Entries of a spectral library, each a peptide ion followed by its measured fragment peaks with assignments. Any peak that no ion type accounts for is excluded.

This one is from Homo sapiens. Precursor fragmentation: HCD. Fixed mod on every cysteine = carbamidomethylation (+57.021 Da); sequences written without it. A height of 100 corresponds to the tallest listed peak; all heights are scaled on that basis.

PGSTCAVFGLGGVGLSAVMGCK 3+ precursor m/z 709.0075
120.081  100.00 (immonium F);
129.103  46.00 (y1-18);
130.086  6.92 (y1-17);
143.118  14.17 (int(AV-28));
147.113  20.39 (y1);
171.113  13.35 (int(AV));
173.129  7.21 (int(LS-28));
201.124  8.15 (int(LS));
214.118  4.47 (a3);
228.136  4.62 (int(GLG));
258.145  5.20 (int(GLS));
307.143  6.82 (y2);
364.165  23.89 (y3);
495.204  38.18 (y4);
574.230  14.72 (b6);
594.273  23.27 (y5);
665.310  20.00 (y6);
673.295  32.50 (b7);
752.343  44.31 (y7);
859.384  5.68 (b9-18);
865.423  8.29 (y8);
922.451  67.43 (y9);
990.461  6.18 (b10);
1086.504  8.84 (b12-18);
1104.516  20.23 (b12);
1135.564  16.11 (y12)
Conf.: 90%

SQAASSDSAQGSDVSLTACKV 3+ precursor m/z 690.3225
159.077  6.11 (int(AS));
173.129  9.09 (int(SL-28));
186.088  6.08 (int(QG));
187.108  40.63 (int(VS));
199.071  8.75 (b2-17);
200.104  8.07 (int(QA));
201.124  11.12 (int(SL));
216.098  90.45 (b2);
232.075  8.26 (int(AC));
246.182  65.52 (y2);
287.134  67.54 (b3);
289.134  47.09 (int(CK));
290.100  7.16 (int(SSD));
341.146  10.75 (b4-17);
358.174  27.44 (b4);
406.213  36.94 (y3);
445.204  9.37 (b5);
477.251  33.15 (y4);
560.286  6.40 (y5-18);
578.296  75.63 (y5);
623.812  7.40 (y12-18(2+));
647.261  8.12 (b7);
716.286  19.40 (b8-18);
734.298  8.92 (b8);
760.407  5.92 (y7-18);
778.414  100.00 (y7);
787.313  8.67 (b9-18);
877.479  29.89 (y8);
933.404  6.74 (b10);
992.514  24.53 (y9);
1079.543  18.75 (y10);
1136.564  57.99 (y11);
1192.479  32.85 (b13);
1247.592  10.44 (y12-17);
1264.608  5.98 (y12)
Conf.: 99%

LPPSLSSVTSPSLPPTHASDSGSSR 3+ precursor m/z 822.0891
183.151  28.61 (a2);
185.094  4.95 (int(PS));
211.146  23.85 (b2);
377.226  4.00 (b4-18);
395.232  6.88 (b4);
452.203  4.28 (y9(2+));
493.241  22.50 (y5);
551.258  6.67 (y11(2+));
590.775  4.06 (y12-18(2+));
599.781  100.00 (y12(2+));
608.271  4.20 (y6);
695.302  5.88 (y7);
748.364  15.83 (y15(2+));
766.337  4.53 (y8);
784.395  59.03 (y24(3+));
791.895  4.83 (y16(2+));
842.401  12.13 (y17(2+));
903.398  5.71 (y9);
978.979  21.81 (y20(2+));
1101.506  26.39 (y11);
1118.566  5.30 (y23-18(2+));
1127.563  51.07 (y23(2+));
1135.611  5.31 (b12-18);
1153.625  12.83 (b12);
1198.556  76.27 (y12);
1266.696  5.41 (b13);
1495.719  21.09 (y15)
Conf.: 99%